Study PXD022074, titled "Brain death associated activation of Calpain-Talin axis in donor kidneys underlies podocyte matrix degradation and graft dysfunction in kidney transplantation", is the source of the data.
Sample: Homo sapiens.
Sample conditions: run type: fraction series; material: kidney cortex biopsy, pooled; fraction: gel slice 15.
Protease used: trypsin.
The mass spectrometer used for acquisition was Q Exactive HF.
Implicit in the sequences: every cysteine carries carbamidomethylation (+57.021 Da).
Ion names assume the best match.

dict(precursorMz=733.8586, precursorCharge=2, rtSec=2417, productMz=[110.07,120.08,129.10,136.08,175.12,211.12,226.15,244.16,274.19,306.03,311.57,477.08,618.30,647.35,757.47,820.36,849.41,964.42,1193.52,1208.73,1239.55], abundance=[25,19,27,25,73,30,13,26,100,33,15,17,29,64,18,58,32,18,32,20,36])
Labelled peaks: y1 +R 175.12; y2 +V 274.19; y5 +MLE 647.35; y7 +SD 849.41; y8 +D 964.42; y10 +FQ 1239.55; b5 618.30; b7 +SD 820.36; b10 +MLE 1193.52; b2-NH3 211.12; Imm-F 120.08
Shortlist: {"ARFQDSDMLEVR": "very strong"}
Precursor mass error: +2.9 ppm
Share of listed intensity explained: 69%
Bonds covered: 6 of 11
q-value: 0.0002
Source protein: Dihydroorotate dehydrogenase (quinone), mitochondrial (DHODH, Q02127)
Location: 70-81
Residues the ladder does not order: A1-R2, F3-Q4, S6-D7, M8-E10